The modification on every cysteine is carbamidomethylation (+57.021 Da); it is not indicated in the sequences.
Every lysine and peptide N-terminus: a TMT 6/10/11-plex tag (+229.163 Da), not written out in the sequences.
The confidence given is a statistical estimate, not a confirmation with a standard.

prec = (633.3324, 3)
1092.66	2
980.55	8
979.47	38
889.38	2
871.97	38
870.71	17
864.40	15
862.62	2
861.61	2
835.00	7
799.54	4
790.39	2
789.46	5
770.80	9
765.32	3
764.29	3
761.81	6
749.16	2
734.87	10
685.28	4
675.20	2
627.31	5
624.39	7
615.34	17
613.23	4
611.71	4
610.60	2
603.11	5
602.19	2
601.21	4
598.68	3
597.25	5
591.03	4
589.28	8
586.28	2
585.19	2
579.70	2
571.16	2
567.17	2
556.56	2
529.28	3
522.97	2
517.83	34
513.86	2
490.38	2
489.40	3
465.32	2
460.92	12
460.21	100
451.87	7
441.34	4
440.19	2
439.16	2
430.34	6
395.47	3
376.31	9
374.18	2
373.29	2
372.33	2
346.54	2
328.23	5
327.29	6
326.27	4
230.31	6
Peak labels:
- 376.31: y1 +K
- 460.21: y6(2+)
- 517.83: y7(2+) +D
- 685.28: y10(2+) +GYD
- 734.87: y11(2+) +V
- 799.54: y12(2+) +E
- 430.34: b2 +AE
- 529.28: b3 +V
- 586.28: b4 +G
- 864.40: b6 +YD
- 979.47: b7 +D
- 1092.66: b8 +I
- 761.81: b12(2+)
- 789.46: y5-NH3
- 790.39: y5-NH3+i
- 980.55: b7+i
Rank 1: AEVGYDDIGGCRK (high)
Mods: only the fixed ones
Explained intensity: 52%
Bond coverage: 8 of 12
Protein: Cell division control protein 48 E (PAPYR_6990, A0ABQ8UE22)

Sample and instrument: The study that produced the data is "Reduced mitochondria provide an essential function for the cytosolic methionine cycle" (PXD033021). Species: Paratrimastix pyriformis. Proteins were cut into peptides with trypsin. The mass spectrometer used was Orbitrap Fusion, with CID as the fragmentation method. Fragment m/z values are accurate only to about 0.5.